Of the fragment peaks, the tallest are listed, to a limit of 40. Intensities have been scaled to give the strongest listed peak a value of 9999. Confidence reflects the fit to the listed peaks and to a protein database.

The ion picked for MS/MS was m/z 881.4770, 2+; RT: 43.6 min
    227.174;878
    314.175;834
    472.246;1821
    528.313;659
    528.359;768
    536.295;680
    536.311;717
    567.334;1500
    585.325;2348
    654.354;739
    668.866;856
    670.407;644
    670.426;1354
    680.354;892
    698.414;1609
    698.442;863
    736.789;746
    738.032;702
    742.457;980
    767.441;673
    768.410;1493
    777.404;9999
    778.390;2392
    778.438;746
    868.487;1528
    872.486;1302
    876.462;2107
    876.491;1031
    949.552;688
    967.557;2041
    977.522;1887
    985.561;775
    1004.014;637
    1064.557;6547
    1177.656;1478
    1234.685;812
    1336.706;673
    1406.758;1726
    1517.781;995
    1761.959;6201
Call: LLEATGISTVPGSGFGQK - 90%
Mods: none | Monoisotopic mass: 1760.9309 Da | Intensity explained: 69% | Cleavages seen: 10 of 17
Explained peaks: 777.404 y8, 1064.557 y11, 1761.959 precursor, 585.325 b6, 876.462 y9, 967.557 b10-H2O, 977.522 y10, 1406.758 y15, 698.414 b7, 868.487 b9-H2O, 768.410 y16²⁺, 872.486 precursor-H2O²⁺, 1517.781 y16-H2O, 680.354 y7, 227.174 b2, 314.175 internal LEA, 985.561 b10, 536.295 y5, 767.441 b8-H2O, 528.313 b5

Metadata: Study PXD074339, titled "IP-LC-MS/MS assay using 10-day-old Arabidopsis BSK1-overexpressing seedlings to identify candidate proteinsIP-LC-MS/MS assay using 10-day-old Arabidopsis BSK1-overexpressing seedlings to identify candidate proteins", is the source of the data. Material from Arabidopsis thaliana was analysed. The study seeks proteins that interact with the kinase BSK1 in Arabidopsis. Conditions of this sample: material: seedlings; time: 10 days; extract: anti-GFP immunoprecipitation. enzyme=trypsin. Acquired on timsTOF Pro with CID.